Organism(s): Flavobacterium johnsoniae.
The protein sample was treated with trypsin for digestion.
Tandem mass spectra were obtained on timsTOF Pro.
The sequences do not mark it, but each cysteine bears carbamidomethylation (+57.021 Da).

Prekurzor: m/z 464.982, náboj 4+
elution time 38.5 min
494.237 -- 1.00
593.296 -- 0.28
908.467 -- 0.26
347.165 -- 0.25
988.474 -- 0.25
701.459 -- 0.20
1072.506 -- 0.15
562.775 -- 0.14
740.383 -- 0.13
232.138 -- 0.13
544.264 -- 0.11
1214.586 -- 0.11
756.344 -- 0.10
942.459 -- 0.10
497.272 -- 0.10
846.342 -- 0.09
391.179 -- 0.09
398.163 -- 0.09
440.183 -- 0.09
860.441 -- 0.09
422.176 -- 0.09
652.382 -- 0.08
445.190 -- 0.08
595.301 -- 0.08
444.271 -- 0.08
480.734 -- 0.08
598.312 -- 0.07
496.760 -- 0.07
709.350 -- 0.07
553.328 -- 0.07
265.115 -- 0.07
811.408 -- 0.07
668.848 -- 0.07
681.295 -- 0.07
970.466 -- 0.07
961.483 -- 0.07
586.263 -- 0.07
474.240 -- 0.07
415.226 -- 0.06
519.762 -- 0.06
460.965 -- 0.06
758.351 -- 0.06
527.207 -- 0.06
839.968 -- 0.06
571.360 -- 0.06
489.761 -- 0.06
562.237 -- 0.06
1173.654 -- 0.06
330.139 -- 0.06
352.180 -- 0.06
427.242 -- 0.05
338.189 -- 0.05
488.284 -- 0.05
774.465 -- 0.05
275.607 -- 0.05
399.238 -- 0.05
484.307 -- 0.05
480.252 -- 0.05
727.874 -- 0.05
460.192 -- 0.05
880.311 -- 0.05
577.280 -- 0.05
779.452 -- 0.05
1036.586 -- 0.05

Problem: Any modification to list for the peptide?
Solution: The answer is no.

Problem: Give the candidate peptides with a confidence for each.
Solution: IYEFMHKPAFVFDGR
Chance of being right: 99%

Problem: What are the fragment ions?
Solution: 494.237 = y4 | 593.296 = y5 | 908.467 = y8 | 347.165 = y3 | 740.383 = y6 | 232.138 = y2 | 440.183 = int(YEF) | 811.408 = y7 | 330.139 = y3-NH3